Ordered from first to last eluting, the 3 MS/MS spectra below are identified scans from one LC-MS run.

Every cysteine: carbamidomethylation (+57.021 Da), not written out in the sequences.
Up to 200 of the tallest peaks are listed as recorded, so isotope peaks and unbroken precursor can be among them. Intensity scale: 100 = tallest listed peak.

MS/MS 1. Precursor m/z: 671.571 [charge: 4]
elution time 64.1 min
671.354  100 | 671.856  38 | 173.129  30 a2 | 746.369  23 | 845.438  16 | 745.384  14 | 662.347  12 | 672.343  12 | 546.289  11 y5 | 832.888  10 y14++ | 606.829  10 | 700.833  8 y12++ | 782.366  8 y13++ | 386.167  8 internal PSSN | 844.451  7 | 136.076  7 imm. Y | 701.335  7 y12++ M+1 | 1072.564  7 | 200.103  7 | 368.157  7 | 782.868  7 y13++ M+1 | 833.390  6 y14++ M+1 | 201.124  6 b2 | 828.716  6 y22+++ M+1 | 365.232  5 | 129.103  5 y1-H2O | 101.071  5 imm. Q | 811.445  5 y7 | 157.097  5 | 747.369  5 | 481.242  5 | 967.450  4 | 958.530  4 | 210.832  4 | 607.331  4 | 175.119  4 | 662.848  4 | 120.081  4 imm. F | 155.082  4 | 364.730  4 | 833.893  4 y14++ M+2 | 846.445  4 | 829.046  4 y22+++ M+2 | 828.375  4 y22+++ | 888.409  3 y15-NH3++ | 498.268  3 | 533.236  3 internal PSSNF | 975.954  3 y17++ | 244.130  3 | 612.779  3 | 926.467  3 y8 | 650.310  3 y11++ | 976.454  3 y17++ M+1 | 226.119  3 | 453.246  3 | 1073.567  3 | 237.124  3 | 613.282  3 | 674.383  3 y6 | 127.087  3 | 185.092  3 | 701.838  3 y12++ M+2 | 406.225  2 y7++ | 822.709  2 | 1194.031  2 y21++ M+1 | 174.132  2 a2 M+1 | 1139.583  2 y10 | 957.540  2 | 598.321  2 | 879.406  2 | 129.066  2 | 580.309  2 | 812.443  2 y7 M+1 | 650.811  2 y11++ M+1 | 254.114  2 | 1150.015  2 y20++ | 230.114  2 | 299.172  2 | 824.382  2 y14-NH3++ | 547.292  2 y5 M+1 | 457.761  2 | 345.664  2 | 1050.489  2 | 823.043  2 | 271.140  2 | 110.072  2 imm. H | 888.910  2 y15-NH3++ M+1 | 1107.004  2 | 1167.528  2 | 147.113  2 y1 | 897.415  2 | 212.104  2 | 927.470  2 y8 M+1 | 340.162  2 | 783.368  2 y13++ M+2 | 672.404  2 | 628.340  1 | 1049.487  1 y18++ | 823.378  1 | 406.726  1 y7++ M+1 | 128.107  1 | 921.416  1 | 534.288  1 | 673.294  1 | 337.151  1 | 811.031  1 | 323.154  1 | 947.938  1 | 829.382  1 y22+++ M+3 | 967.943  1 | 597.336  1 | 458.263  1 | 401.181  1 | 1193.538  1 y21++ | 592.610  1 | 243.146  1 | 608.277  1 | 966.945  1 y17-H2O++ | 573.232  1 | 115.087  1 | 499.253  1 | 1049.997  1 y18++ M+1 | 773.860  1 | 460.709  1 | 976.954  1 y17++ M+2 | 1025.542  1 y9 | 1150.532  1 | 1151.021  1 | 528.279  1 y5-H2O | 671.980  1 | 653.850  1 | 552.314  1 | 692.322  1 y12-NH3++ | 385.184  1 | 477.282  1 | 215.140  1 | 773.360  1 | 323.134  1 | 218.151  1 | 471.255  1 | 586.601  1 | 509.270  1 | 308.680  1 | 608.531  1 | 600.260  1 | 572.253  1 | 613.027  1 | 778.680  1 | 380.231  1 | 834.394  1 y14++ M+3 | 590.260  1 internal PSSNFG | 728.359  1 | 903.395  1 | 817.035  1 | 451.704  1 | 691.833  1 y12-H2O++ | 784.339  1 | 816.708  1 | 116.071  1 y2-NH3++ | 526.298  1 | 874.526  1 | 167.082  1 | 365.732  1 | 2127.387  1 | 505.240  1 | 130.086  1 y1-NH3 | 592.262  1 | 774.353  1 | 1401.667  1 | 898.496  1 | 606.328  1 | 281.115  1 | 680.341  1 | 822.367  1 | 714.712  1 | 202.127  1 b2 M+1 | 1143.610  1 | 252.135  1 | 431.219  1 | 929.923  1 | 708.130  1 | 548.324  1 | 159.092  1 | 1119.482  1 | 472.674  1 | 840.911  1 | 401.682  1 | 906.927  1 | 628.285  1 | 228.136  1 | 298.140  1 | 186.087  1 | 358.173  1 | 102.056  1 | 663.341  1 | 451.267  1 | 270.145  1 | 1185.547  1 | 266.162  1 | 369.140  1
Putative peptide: TVPSSNFGTQTYTCNVDHKPSNTK 98%
Formula: C113H175N33O41S; Calculated mass: 2682.2344 Da; Share of listed intensity explained: 32%

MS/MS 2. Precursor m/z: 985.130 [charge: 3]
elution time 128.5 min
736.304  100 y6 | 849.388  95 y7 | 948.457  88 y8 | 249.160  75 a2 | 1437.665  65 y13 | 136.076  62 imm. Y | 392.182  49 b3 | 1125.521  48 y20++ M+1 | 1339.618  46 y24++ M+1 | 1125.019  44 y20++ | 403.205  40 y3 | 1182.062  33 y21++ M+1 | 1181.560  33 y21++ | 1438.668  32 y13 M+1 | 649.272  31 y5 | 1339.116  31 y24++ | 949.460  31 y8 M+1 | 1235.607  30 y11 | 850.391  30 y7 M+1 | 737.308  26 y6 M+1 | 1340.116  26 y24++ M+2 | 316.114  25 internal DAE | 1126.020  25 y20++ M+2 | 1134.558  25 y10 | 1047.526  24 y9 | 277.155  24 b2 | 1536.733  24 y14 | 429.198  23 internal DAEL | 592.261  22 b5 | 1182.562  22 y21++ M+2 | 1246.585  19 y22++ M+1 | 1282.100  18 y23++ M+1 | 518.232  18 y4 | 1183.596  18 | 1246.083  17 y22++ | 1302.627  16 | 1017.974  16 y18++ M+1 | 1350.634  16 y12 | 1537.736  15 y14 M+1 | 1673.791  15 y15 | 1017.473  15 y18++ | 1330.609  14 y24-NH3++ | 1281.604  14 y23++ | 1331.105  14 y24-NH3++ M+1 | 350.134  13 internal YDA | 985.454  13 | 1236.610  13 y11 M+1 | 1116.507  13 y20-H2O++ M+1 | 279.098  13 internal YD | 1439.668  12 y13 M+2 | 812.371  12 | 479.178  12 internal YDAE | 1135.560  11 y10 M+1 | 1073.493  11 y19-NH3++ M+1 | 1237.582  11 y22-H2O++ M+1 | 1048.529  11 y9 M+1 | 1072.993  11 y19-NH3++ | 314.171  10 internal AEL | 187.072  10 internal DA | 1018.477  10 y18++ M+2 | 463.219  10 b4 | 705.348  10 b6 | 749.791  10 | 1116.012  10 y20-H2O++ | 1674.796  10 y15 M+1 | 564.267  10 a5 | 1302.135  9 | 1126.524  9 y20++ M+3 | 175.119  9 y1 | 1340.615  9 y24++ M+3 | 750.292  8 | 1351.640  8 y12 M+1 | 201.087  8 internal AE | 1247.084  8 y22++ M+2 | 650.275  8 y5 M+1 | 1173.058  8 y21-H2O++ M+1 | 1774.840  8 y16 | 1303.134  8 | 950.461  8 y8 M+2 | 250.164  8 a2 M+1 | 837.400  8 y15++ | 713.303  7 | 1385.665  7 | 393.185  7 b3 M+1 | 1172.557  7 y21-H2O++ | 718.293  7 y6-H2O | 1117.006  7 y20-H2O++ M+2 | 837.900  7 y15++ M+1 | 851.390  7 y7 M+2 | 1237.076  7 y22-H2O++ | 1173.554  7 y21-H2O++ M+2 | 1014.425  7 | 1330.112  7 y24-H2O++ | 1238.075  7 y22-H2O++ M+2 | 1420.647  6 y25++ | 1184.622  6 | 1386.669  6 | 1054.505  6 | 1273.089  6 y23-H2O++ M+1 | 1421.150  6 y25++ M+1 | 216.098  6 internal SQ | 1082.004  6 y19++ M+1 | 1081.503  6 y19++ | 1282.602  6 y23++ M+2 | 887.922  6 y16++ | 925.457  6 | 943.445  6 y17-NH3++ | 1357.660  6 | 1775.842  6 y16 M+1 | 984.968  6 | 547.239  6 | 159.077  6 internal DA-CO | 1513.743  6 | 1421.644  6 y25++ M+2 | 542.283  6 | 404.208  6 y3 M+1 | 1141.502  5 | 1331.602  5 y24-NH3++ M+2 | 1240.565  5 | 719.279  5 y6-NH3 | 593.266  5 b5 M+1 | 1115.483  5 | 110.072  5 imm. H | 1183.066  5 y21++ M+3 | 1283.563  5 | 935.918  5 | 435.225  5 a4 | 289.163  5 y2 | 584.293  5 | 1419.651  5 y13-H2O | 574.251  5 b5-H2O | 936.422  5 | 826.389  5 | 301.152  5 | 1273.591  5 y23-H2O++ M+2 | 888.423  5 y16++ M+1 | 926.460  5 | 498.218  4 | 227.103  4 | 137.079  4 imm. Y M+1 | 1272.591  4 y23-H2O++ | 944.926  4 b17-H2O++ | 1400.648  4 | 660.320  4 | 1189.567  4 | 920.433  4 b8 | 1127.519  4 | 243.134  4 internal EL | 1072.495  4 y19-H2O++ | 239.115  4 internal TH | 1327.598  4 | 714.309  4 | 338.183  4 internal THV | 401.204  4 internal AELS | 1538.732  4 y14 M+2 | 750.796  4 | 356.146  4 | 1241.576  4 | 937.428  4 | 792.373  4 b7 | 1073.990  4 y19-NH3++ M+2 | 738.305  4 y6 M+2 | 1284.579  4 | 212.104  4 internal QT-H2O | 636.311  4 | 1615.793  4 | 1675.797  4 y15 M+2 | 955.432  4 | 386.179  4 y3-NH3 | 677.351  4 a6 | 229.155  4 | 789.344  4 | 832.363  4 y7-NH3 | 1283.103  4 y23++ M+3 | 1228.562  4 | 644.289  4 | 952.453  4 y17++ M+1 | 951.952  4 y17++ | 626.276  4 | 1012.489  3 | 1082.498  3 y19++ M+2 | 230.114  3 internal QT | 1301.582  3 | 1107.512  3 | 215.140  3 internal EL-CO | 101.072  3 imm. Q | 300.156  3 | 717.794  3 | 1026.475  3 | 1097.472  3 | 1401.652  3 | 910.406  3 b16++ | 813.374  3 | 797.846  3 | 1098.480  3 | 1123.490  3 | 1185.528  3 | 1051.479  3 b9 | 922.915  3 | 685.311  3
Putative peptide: LYDAELSQMQTHVSDTSVVLSMDNNR 99%
Formula: C122H197N35O46S2; Calculated mass: 2952.3593 Da; Share of listed intensity explained: 85%

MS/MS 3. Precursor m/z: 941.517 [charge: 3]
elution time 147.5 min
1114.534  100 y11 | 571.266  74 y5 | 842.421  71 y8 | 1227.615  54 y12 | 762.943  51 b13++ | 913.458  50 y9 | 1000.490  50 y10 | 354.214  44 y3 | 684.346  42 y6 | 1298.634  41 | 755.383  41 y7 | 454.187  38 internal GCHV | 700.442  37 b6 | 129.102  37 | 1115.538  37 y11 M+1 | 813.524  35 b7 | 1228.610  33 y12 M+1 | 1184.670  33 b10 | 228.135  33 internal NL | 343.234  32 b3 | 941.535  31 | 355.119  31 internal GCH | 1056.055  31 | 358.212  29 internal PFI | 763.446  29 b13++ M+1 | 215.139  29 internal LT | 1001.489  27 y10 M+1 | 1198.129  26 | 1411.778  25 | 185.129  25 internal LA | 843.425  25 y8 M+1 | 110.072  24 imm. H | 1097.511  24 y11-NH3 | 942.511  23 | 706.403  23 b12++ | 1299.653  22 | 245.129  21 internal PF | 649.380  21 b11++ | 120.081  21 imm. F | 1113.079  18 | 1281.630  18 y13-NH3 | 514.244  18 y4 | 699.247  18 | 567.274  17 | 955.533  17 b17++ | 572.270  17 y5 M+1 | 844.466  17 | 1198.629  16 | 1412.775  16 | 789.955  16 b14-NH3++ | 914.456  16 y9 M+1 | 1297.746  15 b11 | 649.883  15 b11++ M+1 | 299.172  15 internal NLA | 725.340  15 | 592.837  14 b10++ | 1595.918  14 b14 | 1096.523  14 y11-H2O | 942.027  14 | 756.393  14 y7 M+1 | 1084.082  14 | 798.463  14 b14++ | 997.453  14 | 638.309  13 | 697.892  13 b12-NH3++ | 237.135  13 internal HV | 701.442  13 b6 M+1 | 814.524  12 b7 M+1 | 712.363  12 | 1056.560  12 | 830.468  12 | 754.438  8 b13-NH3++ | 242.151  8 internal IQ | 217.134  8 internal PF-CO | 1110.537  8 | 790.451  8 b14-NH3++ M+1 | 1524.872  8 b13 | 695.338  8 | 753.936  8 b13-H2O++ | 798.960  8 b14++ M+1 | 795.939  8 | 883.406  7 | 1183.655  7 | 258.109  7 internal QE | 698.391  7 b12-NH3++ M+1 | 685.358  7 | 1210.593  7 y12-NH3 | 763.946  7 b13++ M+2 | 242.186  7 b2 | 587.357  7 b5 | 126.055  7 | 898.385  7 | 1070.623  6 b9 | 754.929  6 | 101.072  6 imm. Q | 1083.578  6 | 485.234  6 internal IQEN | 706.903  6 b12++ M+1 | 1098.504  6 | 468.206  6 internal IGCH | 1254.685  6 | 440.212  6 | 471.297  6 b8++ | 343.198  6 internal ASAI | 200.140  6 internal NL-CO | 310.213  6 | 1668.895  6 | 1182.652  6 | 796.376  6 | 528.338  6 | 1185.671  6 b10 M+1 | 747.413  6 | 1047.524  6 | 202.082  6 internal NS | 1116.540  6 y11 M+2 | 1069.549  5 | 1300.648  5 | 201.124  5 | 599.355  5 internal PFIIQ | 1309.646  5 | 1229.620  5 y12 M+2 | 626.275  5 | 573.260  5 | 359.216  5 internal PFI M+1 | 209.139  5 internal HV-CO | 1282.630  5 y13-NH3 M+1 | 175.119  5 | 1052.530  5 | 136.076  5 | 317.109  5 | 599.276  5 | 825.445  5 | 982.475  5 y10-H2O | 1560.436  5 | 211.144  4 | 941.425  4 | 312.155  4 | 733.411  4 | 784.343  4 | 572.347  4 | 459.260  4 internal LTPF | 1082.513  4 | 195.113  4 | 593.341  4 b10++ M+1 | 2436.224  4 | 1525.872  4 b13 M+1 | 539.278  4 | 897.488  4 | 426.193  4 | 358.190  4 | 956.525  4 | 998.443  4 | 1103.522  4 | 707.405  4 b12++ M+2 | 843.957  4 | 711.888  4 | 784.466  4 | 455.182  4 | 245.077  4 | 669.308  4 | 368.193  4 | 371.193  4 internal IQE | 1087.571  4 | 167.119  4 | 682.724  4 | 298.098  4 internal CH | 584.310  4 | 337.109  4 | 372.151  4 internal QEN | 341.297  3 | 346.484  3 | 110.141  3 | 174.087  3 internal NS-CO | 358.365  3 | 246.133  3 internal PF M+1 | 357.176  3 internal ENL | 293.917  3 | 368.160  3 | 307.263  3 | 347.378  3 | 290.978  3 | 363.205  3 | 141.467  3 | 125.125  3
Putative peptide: KLTPFIIQENLNLALNSASAIGCHVV 99%
Formula: C126H208N34O37S; Calculated mass: 2821.5160 Da; Share of listed intensity explained: 68%

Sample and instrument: Organism of origin: Homo sapiens. Conditions of this sample: material: stimulated saliva; extract: LysC and trypsin digest; method: nano-LC C18 reversed phase, Q Exactive HF, top12 DDA HCD. Peptide fragmentation: HCD.